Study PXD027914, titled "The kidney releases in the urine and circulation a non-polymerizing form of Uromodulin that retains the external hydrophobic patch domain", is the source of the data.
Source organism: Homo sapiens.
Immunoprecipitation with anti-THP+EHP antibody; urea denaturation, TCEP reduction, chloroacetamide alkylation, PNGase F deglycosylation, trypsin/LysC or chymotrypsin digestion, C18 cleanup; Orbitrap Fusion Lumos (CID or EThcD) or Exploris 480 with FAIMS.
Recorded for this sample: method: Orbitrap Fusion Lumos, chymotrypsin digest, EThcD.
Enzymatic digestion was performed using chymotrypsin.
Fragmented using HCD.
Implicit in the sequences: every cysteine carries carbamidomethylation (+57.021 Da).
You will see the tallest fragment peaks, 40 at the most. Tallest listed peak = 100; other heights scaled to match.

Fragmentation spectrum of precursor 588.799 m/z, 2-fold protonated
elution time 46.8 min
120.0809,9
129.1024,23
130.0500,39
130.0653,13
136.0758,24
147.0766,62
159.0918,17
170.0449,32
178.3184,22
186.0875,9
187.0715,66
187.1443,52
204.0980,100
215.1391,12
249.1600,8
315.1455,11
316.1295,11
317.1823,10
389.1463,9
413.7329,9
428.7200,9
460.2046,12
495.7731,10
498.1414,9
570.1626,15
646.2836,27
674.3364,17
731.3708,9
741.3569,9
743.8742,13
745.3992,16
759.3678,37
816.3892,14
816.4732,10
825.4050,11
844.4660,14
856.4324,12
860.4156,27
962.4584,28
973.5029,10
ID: TIKESDWLGQ
Match confidence: 99%
Backbone bonds with an ion: 5 of 9; Source protein: Immunoglobulin heavy constant mu (IGHM, P01871); Organism: Homo sapiens; Observed mass: 1175.583 Da; Peptide ends: one end was not made by the enzyme; Order taken from the database: T1-I2, K3-D6
Identified fragments:
147.0766 → y1 +Q
204.0980 → y2 +G
317.1823 → y3 +L
962.4584 → y8
215.1391 → b2 +TI
674.3364 → b6
860.4156 → b7 +W
973.5029 → b8 +L
130.0500 → y1-17
186.0875 → y2-18
187.0715 → y2-17
187.1443 → a2
389.1463 → int. SDW
460.2046 → int. KESD
159.0918 → immonium W